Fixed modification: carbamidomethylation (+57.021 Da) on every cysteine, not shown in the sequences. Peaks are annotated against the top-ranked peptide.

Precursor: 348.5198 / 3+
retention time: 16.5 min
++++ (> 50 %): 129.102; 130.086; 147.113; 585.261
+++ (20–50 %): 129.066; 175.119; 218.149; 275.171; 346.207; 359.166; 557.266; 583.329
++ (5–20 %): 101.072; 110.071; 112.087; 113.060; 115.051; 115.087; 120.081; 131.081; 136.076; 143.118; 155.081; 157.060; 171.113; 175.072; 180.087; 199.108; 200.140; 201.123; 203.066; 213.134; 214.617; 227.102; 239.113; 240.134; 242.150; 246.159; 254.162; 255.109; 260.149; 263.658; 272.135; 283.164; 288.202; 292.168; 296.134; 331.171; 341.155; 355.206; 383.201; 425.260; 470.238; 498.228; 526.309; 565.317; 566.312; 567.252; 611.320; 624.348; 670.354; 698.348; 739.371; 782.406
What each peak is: {"147.113": "y1 +K", "218.149": "y2 +A", "275.171": "y3 +G", "346.207": "y4 +A", "203.066": "b2 +SD", "359.166": "b3 +R", "180.087": "b3²⁺", "585.261": "b5 +PE", "698.348": "b6 +L", "129.102": "y1-H2O", "130.086": "y1-NH3", "200.140": "y2-H2O", "201.123": "y2-NH3", "341.155": "b3-H2O", "567.252": "b5-H2O", "175.072": "a2", "331.171": "a3", "557.266": "a5", "670.354": "a6", "101.072": "int(AG-CO)", "129.066": "int(AG)", "199.108": "int(PE-CO)", "227.102": "int(PE)", "242.150": "int(LAG)", "254.162": "int(RP)", "272.135": "int(DR)", "383.201": "int(RPE)", "498.228": "int(DRPE)", "112.087": "imm. R-NH3"}
Peptide: SDRPELAGAK
Reliability: confident
Close rivals: none
Modifications: none; Formula: C43H74N14O16; Calculated mass: 1042.5407 Da; Precursor mass error: -3.0 ppm; Matched intensity: 65%; Backbone bonds with an ion: 7 of 9; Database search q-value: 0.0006; Taxon: Drosophila melanogaster; Neutral mass: 1042.538 Da; Order taken from the database: S1-D2, P4-E5

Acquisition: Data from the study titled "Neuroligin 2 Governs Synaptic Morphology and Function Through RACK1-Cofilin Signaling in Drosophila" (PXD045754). The sample was sourced from Drosophila melanogaster. Sample details: extract: affinity pull-down. The protease used was trypsin. Acquisition: HCD on Q Exactive.